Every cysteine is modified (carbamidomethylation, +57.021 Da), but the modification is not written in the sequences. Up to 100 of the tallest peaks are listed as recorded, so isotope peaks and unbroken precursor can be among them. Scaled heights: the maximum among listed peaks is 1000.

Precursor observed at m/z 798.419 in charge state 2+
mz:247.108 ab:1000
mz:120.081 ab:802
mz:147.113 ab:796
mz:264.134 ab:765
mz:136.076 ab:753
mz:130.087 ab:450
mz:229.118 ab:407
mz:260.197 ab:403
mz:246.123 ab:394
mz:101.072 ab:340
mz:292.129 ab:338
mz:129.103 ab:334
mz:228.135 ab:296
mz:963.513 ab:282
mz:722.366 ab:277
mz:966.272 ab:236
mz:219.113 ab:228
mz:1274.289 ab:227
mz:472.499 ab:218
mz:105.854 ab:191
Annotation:
ion	m/z
a1	101.072
imm(F)	120.081
y1-H2O	129.103
y1-NH3	130.087
imm(Y)	136.076
y1	147.113
internal QV	228.135
internal LD	229.118
y2	260.197
a2	264.134
b2	292.129
y8	963.513
Top hit: QYLDLDDQVFVIK (0.90)
Calculated monoisotopic mass: 1594.8243 Da
Share of listed intensity explained: 68%
Backbone bonds with an ion: 4 of 12
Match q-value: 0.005
Protein: Phenylalanine--tRNA ligase beta subunit (pheT, Q0KBY8)
Position in protein: 156-168
Species: Cupriavidus necator
Precursor neutral mass: 1594.823 Da
Stretches of unproven order: Q1-Y2, L3-L5, D6-V11

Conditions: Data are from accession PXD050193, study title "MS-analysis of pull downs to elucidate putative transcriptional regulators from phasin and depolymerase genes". The sample derives from Cupriavidus necator H16. Promoter pull-down assays with crude protein extracts of a Ralstonia eutropha (Cupriavidus necator) H16-derived PHA copolymer-producing strain were used to find putative transcriptional regulators of the phasin gene phaP1 and the depolymerase genes phaZ3 and phaZ5. Extracts came from the growth phase (24 h, basal PHA) and the PHA-accumulation phase (72 h) on canola oil. Sample conditions: strain: Re2058/pCB113 (derived from H16); material: promoter pull-down eluate from crude protein extract; medium: mineral salts medium with canola oil and urea; treatment: promoter DNA pull-down. Cleavage enzyme: trypsin. Data were collected on Q Exactive HF. Fragments with a clear isotope pattern were recalculated as singly charged ions.